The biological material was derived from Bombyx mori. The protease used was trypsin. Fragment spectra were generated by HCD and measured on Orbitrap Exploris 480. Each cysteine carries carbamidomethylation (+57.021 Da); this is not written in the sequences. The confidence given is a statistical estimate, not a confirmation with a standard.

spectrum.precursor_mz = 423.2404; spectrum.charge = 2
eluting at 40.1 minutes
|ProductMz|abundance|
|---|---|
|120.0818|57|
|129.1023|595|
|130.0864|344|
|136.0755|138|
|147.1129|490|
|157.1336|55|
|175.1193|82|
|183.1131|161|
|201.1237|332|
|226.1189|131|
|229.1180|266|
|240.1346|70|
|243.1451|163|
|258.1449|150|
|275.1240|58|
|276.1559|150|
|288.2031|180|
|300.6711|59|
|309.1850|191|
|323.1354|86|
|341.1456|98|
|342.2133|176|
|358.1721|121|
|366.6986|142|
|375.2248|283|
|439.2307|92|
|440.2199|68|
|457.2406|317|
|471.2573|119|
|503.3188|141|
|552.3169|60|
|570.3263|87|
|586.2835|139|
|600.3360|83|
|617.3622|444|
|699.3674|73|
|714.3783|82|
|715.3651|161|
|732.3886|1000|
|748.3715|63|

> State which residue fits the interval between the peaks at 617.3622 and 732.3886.
The difference is 115.0264, which corresponds to aspartate (D), residue mass 115.0269.

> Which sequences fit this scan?
LDNKVEK
P(correct): 0.99

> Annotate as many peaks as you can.
| m/z | ion |
|---|---|
| 147.1129 | y1 |
| 276.1559 | y2 |
| 375.2248 | y3 |
| 503.3188 | y4 |
| 617.3622 | y5 |
| 309.1850 | y5^2 |
| 732.3886 | y6 |
| 366.6986 | y6^2 |
| 229.1180 | b2 |
| 471.2573 | b4 |
| 570.3263 | b5 |
| 699.3674 | b6 |
| 129.1023 | y1-18 |
| 130.0864 | y1-17 |
| 258.1449 | y2-18 |
| 600.3360 | y5-17 |
| 300.6711 | y5-17^2 |
| 714.3783 | y6-18 |
| 715.3651 | y6-17 |
| 552.3169 | b5-18 |
| 201.1237 | a2 |
| 243.1451 | internal NK |
| 342.2133 | internal NKV |
| 358.1721 | internal DNK |
| 457.2406 | internal DNKV |

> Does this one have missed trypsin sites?
1, after K4.

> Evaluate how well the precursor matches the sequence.
Computed m/z 423.2400, giving +1.0 ppm error.